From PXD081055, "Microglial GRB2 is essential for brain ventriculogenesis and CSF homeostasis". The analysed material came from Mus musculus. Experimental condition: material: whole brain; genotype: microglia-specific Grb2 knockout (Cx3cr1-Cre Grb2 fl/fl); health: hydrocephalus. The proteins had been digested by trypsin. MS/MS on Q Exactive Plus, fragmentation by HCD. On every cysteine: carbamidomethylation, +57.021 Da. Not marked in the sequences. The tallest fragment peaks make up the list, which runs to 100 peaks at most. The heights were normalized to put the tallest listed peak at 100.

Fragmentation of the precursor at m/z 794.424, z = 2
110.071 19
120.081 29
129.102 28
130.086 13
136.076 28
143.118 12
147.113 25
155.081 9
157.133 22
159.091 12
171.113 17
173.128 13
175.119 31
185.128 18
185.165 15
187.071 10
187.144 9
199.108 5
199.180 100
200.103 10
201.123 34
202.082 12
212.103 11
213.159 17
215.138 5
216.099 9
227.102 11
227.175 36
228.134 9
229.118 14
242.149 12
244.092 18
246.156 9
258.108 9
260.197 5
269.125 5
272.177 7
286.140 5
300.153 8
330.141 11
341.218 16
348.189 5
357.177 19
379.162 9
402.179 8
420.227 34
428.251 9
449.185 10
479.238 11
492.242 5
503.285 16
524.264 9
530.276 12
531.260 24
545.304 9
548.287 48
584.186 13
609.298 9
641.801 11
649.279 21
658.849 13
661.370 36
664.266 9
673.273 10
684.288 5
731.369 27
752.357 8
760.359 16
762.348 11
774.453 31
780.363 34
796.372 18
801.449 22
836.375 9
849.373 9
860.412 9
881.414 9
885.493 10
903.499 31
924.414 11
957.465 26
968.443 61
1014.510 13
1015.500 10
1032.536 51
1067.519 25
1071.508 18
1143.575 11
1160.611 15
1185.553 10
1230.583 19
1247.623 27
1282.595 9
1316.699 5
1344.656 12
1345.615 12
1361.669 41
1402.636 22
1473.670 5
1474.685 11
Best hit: LINSQEELIQCLK (confidence 0.99)
Chemical formula: C68H118N18O23S
Matched intensity: 36%
Source protein: Kinesin-like protein KIF21B (Kif21b, Q9QXL1)
Position in protein: 193-205
Species: Mus musculus
Precursor neutral mass: 1586.833 Da
Peak labels:
ion	m/z
y_1	147.113
y_2	260.197
y_3	420.227
y_4	548.287
y_5	661.370
y_6	774.453
y_7	903.499
y_8	1032.536
y_10	1247.623
y_11	1361.669
b_2	227.175
b_3	341.218
b_4	428.251
y_1-H2O	129.102
y_1-NH3	130.086
y_4-H2O	530.276
y_4-NH3	531.260
y_7-H2O	885.493
y_9-NH3	1143.575
y_11-NH3	1344.656
a_2	199.180
int(NSQ)	330.141
int(IQC)	402.179